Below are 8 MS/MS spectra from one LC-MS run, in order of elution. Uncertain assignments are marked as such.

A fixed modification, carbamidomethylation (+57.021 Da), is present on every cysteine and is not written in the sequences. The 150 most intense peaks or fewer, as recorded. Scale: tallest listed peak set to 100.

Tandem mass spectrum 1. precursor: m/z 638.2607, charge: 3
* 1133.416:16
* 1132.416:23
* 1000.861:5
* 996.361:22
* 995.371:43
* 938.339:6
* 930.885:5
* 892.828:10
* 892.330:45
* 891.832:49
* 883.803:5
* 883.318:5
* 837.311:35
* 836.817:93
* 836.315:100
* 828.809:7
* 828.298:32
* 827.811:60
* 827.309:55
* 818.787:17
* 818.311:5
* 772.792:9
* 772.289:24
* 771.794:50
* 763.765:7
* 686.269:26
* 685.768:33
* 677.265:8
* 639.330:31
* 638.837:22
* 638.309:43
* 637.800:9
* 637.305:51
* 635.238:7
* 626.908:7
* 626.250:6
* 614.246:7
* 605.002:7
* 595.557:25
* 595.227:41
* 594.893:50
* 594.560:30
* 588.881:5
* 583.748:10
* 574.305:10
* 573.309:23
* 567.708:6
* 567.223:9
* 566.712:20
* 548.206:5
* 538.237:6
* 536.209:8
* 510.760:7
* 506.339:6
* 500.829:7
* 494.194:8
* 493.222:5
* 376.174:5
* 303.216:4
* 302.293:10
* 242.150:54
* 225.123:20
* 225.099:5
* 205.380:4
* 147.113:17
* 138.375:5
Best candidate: LQEGDTHHGGCGQCGGDK (0.99)
Chemical formula: C73H113N27O30S2
Ion assignments:
147.11  y(1)
376.17  y(4)
536.21  y(5)
938.34  y(9)
995.37  y(10)
1132.42  y(11)
566.71  y(11)^2
635.24  y(12)^2
685.77  y(13)^2
771.79  y(15)^2
836.32  y(16)^2
242.15  b(2)
626.25  y(12)-H2O^2
677.27  y(13)-NH3^2
827.31  y(16)-H2O^2
891.83  y(17)-NH3^2
225.12  b(2)-NH3
686.27  y(13)^2 isotope
772.29  y(15)^2 isotope
772.79  y(15)^2 2nd isotope
827.81  y(16)-H2O^2 isotope
836.82  y(16)^2 isotope
837.31  y(16)^2 2nd isotope
892.33  y(17)-NH3^2 isotope
892.83  y(17)-NH3^2 2nd isotope
1133.42  y(11) isotope

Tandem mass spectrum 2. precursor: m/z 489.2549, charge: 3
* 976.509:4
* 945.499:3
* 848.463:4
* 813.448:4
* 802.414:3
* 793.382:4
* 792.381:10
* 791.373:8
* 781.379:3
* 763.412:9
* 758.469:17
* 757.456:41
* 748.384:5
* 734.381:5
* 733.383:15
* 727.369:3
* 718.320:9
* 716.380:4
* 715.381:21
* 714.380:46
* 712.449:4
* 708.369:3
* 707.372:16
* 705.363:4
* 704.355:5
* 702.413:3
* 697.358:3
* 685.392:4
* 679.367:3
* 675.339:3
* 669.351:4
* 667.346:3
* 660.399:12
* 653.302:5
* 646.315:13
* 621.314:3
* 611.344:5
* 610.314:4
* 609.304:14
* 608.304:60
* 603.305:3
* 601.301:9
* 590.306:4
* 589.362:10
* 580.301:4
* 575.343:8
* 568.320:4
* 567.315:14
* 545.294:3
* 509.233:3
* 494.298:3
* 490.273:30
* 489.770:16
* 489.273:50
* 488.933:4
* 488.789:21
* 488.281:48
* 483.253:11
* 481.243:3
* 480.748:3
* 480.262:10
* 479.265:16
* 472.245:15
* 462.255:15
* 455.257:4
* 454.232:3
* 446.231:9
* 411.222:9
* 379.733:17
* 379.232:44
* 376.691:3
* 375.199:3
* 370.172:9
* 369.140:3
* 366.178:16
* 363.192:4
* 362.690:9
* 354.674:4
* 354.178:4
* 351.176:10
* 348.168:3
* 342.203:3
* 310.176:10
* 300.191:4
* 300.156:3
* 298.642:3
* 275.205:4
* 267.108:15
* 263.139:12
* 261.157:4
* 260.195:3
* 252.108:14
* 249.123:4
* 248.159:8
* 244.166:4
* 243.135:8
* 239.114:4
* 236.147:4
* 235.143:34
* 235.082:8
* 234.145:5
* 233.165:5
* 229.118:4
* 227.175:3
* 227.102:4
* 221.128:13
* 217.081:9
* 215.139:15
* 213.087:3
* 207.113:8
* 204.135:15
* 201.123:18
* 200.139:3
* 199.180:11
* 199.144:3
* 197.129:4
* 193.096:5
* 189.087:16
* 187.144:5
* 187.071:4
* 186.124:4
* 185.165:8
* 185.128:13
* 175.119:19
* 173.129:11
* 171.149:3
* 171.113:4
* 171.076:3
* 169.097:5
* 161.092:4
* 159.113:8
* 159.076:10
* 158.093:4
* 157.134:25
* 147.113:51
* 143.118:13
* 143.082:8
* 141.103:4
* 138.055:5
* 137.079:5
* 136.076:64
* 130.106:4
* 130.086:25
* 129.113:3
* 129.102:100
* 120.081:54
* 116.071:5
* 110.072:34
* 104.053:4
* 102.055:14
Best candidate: KTHNDGVFGVYTK (0.75); alternatively other (0.25)
Ion assignments:
147.11  y(1)
248.16  y(2)
411.22  y(3)
567.32  y(5)
714.38  y(6)
813.45  y(7)
481.24  b(4)
298.64  b(5)^2
653.30  b(6)
376.69  b(7)^2
129.10  y(1)-H2O
130.09  y(1)-NH3
116.07  y(2)-NH3^2
697.36  y(6)-NH3
483.25  precursor-H2O^3
110.07  imm(H)
120.08  imm(F)
136.08  imm(Y)
130.11  y(1)-H2O isotope
137.08  imm(Y) isotope
568.32  y(5) isotope
715.38  y(6) isotope
716.38  y(6) 2nd isotope

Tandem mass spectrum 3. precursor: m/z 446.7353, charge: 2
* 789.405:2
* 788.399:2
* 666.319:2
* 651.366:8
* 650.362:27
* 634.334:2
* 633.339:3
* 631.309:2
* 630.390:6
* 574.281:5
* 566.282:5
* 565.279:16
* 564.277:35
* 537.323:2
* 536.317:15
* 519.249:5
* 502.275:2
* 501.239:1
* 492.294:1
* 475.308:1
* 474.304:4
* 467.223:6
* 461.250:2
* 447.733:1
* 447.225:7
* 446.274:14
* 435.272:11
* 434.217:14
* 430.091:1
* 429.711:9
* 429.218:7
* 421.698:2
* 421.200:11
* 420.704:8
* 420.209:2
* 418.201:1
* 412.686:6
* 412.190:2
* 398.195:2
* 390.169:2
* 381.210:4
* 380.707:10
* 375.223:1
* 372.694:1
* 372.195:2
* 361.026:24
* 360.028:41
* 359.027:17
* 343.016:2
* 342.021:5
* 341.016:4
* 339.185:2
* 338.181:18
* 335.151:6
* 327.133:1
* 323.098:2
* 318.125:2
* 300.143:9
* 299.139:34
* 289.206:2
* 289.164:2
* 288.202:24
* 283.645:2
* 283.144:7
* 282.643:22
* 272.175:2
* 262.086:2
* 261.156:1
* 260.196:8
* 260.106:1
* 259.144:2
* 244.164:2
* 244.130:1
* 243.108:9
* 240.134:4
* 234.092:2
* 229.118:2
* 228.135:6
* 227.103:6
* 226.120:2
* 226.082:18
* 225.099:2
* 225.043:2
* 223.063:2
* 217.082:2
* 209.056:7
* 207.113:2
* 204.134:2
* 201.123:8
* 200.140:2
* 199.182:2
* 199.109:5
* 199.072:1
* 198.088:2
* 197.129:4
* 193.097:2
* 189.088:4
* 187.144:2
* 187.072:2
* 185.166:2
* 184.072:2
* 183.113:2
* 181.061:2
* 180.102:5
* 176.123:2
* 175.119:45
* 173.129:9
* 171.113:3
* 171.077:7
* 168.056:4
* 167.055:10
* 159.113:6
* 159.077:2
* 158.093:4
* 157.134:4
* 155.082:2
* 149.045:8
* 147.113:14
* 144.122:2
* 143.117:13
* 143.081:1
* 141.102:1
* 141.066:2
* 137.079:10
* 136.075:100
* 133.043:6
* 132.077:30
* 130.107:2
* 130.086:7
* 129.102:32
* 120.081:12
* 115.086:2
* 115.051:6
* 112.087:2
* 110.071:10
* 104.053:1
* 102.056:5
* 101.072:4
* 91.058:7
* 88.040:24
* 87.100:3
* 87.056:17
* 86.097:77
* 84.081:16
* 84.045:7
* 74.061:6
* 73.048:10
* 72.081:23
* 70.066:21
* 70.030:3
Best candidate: NQNTFLR (0.75); alternatively other (0.25)
Ion assignments:
175.12  y(1)
288.20  y(2)
435.27  y(3)
536.32  y(4)
650.36  y(5)
243.11  b(2)
158.09  y(1)-NH3
633.34  y(5)-NH3
380.71  y(6)-H2O^2
225.10  b(2)-H2O
226.08  b(2)-NH3
87.06  a(1)
74.06  imm(T)
84.05  imm(Q-NH3)
86.10  imm(L/I)
101.07  imm(Q)
112.09  imm(R-NH3)
120.08  imm(F)
87.10  imm(L/I) isotope
176.12  y(1) isotope
289.21  y(2) isotope
381.21  y(6)-H2O^2 isotope
537.32  y(4) isotope
651.37  y(5) isotope

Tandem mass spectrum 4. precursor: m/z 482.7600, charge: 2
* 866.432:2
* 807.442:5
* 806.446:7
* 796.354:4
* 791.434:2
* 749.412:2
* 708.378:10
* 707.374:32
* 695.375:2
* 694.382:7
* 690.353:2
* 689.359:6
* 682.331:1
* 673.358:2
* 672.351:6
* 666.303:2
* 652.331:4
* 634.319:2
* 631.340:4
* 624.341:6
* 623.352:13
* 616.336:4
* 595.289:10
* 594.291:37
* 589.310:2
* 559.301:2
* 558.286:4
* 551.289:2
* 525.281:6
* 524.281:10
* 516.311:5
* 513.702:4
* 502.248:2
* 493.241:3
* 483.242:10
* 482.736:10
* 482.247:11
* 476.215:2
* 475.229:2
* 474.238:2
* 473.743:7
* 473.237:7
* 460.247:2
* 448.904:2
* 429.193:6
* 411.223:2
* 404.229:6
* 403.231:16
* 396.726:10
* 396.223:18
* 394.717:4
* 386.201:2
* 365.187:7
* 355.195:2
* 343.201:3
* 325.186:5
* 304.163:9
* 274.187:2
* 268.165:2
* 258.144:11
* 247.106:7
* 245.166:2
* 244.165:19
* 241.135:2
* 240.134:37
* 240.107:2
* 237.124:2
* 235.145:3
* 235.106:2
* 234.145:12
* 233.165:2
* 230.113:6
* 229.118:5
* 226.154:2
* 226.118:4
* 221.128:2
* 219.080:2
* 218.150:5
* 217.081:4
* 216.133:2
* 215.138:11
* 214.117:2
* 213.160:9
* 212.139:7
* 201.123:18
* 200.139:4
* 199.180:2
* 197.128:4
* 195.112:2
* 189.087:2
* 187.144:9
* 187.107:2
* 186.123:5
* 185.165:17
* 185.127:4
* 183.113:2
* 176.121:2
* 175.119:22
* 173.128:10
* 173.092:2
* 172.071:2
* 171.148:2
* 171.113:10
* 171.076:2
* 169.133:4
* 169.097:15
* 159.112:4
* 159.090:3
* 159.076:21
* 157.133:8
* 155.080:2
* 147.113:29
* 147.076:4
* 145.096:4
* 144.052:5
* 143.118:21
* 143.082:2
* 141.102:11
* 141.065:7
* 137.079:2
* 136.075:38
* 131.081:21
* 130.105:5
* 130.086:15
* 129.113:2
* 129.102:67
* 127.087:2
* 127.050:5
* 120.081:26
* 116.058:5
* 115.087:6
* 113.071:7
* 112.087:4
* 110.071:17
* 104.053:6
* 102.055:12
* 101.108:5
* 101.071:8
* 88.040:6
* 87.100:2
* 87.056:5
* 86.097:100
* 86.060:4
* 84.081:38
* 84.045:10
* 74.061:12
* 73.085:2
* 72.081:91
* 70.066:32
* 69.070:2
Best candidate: GTVLTQMSK (0.95)
Chemical formula: C40H73N11O14S
Ion assignments:
147.11  y(1)
234.15  y(2)
365.19  y(3)
493.24  y(4)
594.29  y(5)
707.37  y(6)
806.45  y(7)
159.08  b(2)
258.14  b(3)
129.10  y(1)-H2O
130.09  y(1)-NH3
216.13  y(2)-H2O
475.23  y(4)-H2O
476.22  y(4)-NH3
689.36  y(6)-H2O
690.35  y(6)-NH3
394.72  y(7)-H2O^2
141.07  b(2)-H2O
240.13  b(3)-H2O
131.08  a(2)
474.24  int(LTQM)
72.08  imm(V)
74.06  imm(T)
84.05  imm(Q-NH3)
84.08  imm(K-NH3)
86.10  imm(L/I)
101.07  imm(Q)
101.11  imm(K)
104.05  imm(M)
73.09  imm(V) isotope
87.10  imm(L/I) isotope
130.11  y(1)-H2O isotope
241.14  b(3)-H2O isotope
595.29  y(5) isotope
708.38  y(6) isotope

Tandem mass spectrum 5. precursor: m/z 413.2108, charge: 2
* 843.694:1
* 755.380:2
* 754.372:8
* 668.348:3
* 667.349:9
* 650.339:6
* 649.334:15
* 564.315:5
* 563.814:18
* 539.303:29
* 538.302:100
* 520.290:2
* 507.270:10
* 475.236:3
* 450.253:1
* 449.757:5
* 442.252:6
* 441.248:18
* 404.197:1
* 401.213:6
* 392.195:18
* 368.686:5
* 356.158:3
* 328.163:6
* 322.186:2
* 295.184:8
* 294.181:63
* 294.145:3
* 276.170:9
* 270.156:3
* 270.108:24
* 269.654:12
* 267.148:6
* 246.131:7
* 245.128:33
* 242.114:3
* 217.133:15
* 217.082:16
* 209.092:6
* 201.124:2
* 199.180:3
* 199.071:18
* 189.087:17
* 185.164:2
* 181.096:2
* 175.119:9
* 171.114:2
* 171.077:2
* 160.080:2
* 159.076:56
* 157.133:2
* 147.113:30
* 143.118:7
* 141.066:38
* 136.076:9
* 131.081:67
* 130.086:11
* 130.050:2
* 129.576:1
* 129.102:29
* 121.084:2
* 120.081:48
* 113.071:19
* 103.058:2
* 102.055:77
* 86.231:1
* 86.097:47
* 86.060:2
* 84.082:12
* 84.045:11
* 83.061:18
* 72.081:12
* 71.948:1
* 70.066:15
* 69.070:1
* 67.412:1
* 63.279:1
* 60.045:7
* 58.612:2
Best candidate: ASEPFFK (0.95)
Chemical formula: C40H56N8O11
Ion assignments:
147.11  y(1)
294.18  y(2)
441.25  y(3)
538.30  y(4)
269.65  y(4)^2
667.35  y(5)
754.37  y(6)
159.08  b(2)
129.10  y(1)-H2O
130.09  y(1)-NH3
276.17  y(2)-H2O
520.29  y(4)-H2O
649.33  y(5)-H2O
368.69  y(6)-H2O^2
141.07  b(2)-H2O
270.11  b(3)-H2O
131.08  a(2)
189.09  int(SE-CO)
199.07  int(SE-H2O)
217.08  int(SE)
217.13  int(PF-CO)
245.13  int(PF)
392.20  int(PFF)
60.05  imm(S)
70.07  imm(P)
84.05  imm(E-H2O)
84.08  imm(K-NH3)
102.06  imm(E)
120.08  imm(F)
103.06  imm(E) isotope
121.08  imm(F) isotope
160.08  b(2) isotope
246.13  int(PF) isotope
270.16  y(4)^2 isotope
295.18  y(2) isotope
442.25  y(3) isotope
539.30  y(4) isotope
650.34  y(5)-H2O isotope
668.35  y(5) isotope
755.38  y(6) isotope

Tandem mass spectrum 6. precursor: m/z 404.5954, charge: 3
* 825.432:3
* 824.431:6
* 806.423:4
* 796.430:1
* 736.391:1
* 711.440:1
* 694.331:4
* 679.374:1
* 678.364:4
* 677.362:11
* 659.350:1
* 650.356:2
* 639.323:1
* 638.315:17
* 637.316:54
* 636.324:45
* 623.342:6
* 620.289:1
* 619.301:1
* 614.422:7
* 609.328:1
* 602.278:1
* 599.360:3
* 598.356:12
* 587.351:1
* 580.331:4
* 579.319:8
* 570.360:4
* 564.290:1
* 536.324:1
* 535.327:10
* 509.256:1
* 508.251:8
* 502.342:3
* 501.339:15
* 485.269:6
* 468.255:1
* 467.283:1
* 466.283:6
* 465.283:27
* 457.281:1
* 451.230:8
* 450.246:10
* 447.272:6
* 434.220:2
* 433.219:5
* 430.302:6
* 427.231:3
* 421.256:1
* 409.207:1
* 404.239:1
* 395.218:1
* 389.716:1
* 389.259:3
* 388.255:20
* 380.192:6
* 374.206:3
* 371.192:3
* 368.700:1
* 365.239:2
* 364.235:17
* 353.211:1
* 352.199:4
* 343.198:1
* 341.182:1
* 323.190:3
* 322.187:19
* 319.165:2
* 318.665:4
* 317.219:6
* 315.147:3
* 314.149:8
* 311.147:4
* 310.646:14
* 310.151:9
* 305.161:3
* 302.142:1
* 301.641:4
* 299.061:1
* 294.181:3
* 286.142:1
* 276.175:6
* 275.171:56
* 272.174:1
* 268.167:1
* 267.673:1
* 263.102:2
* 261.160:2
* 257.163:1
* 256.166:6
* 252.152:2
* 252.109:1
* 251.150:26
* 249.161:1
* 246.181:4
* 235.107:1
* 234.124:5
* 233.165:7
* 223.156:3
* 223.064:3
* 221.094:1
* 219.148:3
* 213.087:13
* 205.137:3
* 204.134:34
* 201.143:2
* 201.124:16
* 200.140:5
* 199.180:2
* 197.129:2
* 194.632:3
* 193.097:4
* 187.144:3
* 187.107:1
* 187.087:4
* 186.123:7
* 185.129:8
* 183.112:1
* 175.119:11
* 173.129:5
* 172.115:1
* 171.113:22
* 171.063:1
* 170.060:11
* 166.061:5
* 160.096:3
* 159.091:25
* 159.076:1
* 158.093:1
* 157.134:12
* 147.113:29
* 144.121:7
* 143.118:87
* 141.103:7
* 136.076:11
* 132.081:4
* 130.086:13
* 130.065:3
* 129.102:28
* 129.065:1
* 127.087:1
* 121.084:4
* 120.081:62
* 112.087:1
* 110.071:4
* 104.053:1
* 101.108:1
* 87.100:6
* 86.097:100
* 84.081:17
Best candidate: IAASALALIAGIK (0.85); alternatively IAASALALIAIGK (0.05)
The order of two neighbouring residues is in doubt.
Chemical formula: C56H102N14O15
Ion assignments for the leading candidate:
147.11  y(1)
317.22  y(3)
388.26  y(4)
194.63  y(4)^2
501.34  y(5)
614.42  y(6)
185.13  b(2)
256.17  b(3)
343.20  b(4)
598.36  b(7)
711.44  b(8)
129.10  y(1)-H2O
130.09  y(1)-NH3
157.13  a(2)
570.36  a(7)
84.08  imm(K-NH3)
86.10  imm(L/I)
101.11  imm(K)
87.10  imm(L/I) isotope
389.26  y(4) isotope
502.34  y(5) isotope
599.36  b(7) isotope
Looks chimeric with: IHLTPDFIAGK (3+), giving y(2) 204.13, b(2) 251.15, y(3) 275.17, b(3) 364.24, b(4) 465.28, y(5) 535.33, b(6) 677.36, b(7) 824.43

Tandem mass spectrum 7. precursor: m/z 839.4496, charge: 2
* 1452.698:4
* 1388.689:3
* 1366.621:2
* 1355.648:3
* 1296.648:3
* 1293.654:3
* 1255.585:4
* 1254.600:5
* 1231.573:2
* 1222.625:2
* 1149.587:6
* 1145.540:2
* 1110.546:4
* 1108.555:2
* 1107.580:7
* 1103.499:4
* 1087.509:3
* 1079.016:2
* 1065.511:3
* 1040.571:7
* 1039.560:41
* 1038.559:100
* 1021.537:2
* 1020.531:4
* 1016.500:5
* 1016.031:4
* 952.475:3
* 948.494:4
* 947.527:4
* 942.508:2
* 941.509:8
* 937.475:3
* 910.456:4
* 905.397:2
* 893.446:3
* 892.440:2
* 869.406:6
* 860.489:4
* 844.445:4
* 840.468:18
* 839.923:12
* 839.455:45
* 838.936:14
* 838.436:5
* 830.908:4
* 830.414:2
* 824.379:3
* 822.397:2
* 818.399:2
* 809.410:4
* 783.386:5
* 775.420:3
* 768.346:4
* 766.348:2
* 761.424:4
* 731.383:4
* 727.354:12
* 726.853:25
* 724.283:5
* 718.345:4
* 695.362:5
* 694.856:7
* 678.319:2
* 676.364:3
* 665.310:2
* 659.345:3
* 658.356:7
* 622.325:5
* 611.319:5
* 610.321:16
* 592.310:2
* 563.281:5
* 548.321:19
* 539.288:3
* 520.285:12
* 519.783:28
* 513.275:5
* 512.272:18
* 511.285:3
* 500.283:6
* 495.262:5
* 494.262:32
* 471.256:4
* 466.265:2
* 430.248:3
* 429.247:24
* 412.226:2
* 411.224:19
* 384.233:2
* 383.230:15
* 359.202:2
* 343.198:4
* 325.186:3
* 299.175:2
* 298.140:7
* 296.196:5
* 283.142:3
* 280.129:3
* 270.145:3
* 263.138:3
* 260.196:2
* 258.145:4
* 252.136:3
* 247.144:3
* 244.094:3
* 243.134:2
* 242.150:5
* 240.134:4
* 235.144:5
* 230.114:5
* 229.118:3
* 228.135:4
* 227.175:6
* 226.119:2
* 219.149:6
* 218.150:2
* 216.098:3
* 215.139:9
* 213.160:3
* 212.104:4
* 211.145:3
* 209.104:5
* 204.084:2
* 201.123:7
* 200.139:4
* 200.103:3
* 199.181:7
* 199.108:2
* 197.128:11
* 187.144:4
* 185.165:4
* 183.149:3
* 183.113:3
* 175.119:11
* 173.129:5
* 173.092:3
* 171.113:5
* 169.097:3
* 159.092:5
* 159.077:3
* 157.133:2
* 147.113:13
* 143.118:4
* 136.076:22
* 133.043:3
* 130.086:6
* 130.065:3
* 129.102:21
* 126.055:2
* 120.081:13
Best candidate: unidentified

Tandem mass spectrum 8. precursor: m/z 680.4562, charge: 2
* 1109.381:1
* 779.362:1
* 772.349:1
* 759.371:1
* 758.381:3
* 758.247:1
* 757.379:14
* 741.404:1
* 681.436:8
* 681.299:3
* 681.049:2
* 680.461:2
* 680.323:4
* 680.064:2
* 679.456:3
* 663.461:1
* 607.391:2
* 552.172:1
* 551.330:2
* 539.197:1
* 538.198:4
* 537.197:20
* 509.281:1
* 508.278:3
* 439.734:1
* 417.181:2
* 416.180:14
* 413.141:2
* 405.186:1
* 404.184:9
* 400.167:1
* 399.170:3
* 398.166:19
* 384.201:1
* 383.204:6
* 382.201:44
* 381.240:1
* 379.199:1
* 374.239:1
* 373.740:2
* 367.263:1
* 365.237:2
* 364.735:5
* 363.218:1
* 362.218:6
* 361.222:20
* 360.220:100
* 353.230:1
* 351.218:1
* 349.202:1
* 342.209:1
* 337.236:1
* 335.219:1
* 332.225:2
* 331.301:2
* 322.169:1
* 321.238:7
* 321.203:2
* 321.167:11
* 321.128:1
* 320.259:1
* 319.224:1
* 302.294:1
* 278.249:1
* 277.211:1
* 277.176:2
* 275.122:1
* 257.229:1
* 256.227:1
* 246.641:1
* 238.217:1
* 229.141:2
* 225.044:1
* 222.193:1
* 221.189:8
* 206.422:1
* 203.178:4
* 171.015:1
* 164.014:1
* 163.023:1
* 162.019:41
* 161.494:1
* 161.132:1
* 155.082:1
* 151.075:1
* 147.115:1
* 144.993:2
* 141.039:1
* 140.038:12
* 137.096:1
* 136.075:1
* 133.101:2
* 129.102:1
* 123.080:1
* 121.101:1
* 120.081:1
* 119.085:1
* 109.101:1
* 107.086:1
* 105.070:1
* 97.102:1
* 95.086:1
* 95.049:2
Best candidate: unassigned

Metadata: The digesting enzyme was trypsin.